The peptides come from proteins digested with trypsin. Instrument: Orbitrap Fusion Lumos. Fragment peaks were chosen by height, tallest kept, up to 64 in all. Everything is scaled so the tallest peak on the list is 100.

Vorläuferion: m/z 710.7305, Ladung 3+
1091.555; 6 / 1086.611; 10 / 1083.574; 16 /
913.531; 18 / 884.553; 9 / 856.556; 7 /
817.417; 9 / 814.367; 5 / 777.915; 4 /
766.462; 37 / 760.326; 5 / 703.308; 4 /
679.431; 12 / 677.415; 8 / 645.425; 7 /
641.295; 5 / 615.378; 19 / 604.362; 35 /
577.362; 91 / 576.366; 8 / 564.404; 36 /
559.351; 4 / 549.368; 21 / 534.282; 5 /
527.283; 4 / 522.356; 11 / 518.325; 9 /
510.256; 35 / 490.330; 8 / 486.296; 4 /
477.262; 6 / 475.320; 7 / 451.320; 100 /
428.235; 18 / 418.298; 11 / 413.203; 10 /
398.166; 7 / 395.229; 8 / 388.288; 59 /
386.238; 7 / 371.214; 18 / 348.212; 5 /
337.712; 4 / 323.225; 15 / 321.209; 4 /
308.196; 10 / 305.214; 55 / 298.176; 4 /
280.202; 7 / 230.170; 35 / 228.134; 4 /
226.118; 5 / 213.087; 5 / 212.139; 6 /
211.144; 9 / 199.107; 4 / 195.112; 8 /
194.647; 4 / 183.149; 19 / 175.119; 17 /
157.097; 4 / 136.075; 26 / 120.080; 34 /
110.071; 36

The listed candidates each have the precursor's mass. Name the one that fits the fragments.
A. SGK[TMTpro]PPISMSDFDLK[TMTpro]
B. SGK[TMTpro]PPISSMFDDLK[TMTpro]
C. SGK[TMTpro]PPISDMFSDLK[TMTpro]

C. Per candidate, the matched b and y ions number 8 for A, 8 for B and 11 for C.

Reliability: 0.99
Fragment assignments:
ion	m/z
immonium F	120.08
int. PIS	298.18
tag ion	305.21
int. PPI	308.20
b4^2	337.71
b5^2	386.24
int. PPIS	395.23
int. PISD	413.20
y1	451.32
b7^2	486.30
int. PPISD	510.26
a3	549.37
b3-H2O	559.35
y2	564.40
b3	577.36
int. PPISDM	641.30
y3	679.43
y4	766.46
a6	856.56
b6	884.55
y5	913.53
b8	1086.61